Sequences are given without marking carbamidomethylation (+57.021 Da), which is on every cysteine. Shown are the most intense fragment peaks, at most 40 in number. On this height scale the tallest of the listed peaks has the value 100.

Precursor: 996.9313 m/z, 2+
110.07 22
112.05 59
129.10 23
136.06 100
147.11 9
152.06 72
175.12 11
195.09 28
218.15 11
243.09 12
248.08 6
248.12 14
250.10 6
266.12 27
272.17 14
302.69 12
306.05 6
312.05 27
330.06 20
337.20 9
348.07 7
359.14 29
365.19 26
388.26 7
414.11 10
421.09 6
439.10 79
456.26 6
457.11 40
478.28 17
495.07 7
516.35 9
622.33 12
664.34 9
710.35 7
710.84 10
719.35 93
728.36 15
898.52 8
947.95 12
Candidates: {"HGAVLGEGDS[Phospho]DDEDKAVAK": "very high"}
Modifications: phosphorylation on S10; Calculated mass: 1991.8473 Da; Explained intensity: 25%; Bond coverage: 9 of 18; Source protein: Sas10/Utp3 family protein (NCU00301, Q7RZR3); Residues: 486-504; Taxon: Neurospora crassa; Precursor neutral mass: 1991.848 Da
Matched peaks:
ion	m/z
y1 +K	147.11
y2 +A	218.15
y4 +AV	388.26
y5 +K	516.35
b2 +HG	195.09
b3 +A	266.12
b4 +V	365.19
b5 +L	478.28
b7 +GE	664.34
y1-H2O	129.10
b3-H2O	248.12
a4	337.20
precursor-H3PO4²⁺	947.95
Imm-H	110.07

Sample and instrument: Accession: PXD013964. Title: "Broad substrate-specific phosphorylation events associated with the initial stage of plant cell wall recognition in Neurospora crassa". Taxon: Neurospora crassa. Digestion of the proteins employed trypsin. Acquisition was done on Q Exactive.